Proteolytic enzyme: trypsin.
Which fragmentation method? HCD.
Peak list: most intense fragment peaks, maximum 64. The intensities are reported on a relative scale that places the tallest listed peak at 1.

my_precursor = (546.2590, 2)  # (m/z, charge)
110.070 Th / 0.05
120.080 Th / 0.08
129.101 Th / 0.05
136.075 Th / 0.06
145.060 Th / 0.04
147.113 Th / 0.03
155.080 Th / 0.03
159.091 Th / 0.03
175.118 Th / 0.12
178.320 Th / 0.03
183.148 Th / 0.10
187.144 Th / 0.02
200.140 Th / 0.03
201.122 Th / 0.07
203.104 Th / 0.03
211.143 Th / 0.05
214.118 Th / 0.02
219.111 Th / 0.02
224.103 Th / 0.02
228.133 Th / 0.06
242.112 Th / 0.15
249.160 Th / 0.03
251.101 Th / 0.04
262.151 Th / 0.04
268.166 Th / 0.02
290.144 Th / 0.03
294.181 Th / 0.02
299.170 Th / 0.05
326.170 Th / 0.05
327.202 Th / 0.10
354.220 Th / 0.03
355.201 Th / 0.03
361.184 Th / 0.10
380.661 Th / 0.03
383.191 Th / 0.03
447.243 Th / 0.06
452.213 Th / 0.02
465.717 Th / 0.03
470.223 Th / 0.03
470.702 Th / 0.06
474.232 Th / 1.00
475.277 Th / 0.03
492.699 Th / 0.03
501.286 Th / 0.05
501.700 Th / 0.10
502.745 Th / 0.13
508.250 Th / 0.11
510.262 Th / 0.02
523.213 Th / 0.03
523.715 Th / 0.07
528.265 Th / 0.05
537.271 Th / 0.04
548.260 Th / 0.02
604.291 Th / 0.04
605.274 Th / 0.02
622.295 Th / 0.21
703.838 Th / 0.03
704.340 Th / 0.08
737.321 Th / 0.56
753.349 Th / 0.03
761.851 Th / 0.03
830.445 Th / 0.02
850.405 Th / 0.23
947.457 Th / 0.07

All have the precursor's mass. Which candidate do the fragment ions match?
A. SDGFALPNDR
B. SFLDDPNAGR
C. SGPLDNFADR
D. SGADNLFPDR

C, namely SGPLDNFADR. Matched ions (b and y): 3 for A, 2 for B, 14 for C and 6 for D.

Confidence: confident
Explained peaks: 120.080 F immonium, 145.060 b2, 155.080 internal GP, 175.118 y1, 183.148 internal PL-CO, 211.143 internal PL, 214.118 a3, 219.111 internal FA, 224.103 b3-H2O, 242.112 b3, 268.166 internal GPL, 290.144 y2, 326.170 internal PLD, 327.202 a4, 355.201 b4, 361.184 y3, 383.191 internal GPLD, 452.213 b5-H2O, 465.717 y8-NH3++, 470.223 b5, 474.232 y8++, 502.745 y9++, 508.250 y4, 604.291 y5-H2O, 605.274 y5-NH3, 622.295 y5, 737.321 y6, 850.405 y7, 947.457 y8